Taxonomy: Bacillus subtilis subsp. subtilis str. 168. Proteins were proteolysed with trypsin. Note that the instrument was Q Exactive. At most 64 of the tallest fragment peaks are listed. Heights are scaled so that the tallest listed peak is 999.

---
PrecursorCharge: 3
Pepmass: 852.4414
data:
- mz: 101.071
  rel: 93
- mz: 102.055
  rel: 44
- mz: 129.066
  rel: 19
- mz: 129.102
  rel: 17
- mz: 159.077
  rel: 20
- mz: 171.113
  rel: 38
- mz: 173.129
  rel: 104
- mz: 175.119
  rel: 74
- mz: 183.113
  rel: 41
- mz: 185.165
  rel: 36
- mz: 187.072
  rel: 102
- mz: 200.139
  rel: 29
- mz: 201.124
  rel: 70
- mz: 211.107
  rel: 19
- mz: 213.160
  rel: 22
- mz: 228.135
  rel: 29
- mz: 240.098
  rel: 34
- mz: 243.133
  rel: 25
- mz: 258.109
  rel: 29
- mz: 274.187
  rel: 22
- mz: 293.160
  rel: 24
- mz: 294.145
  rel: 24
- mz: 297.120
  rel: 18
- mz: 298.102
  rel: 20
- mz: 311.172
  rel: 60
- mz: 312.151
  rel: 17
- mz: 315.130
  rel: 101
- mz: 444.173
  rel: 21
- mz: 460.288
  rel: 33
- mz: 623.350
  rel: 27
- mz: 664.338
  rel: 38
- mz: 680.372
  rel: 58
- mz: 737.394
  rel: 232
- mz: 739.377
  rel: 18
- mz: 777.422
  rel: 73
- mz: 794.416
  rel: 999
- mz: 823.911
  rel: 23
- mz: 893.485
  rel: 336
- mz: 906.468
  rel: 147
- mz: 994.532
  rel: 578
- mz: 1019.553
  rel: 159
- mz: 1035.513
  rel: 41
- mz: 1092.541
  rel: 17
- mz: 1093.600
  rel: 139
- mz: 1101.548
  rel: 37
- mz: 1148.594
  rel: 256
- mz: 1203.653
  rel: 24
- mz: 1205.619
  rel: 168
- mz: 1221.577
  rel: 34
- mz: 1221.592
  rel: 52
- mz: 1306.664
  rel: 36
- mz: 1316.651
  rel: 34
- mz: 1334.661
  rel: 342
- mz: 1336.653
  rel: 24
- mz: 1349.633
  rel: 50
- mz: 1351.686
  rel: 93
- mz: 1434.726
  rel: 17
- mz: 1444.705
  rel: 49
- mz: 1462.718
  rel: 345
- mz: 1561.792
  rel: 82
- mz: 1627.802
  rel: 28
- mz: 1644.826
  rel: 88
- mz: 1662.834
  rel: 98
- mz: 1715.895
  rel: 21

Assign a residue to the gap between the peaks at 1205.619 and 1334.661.
The difference is 129.042, which corresponds to glutamate (E), residue mass 129.043.

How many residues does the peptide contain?
It contains 25 residues.

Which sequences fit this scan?
LGAGLDHLELEGEQVTVGGGYSVVR
Probability: 99%

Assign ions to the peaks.
794.416 y8, 994.532 y10, 1462.718 b14, 1334.661 b13, 893.485 y9, 1148.594 b11, 737.394 y7, 1205.619 b12, 1019.553 b10, 906.468 b9, 1093.600 y11, 173.129 VT-CO internal, 187.072 EG internal, 315.130 GEQ internal, 1662.834 b16, 101.071 immonium Q, 1644.826 b16-H2O, 1561.792 b15, 175.119 y1, 777.422 b8, 201.124 VT internal, 680.372 y6, 1444.705 b14-H2O, 102.055 immonium E, 183.113 VT-H2O internal, 171.113 b2, 664.338 b7, 1306.664 a13, 240.098 EQ-H2O internal, 1316.651 b13-H2O, 460.288 y4, 228.135 QV internal, 200.139 QV-CO internal, 258.109 EQ internal, 623.350 y5, 243.133 LE internal, 1203.653 y12-H2O, 274.187 y2, 444.173 EGEQ internal, 159.077 EG-CO internal, 129.066 GA internal, 297.120 GEQ-H2O internal, 1434.726 a14

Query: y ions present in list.
y1, y2, y4, y5, y6, y7, y8, y9, y10 and y11.

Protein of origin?
UDP-N-acetylenolpyruvoylglucosamine reductase (murB, P18579), residues 83 to 107.

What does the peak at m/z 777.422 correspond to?
Peak at m/z 777.422, assigned b8: the first 8 residues (LGAGLDHL), charge 1+.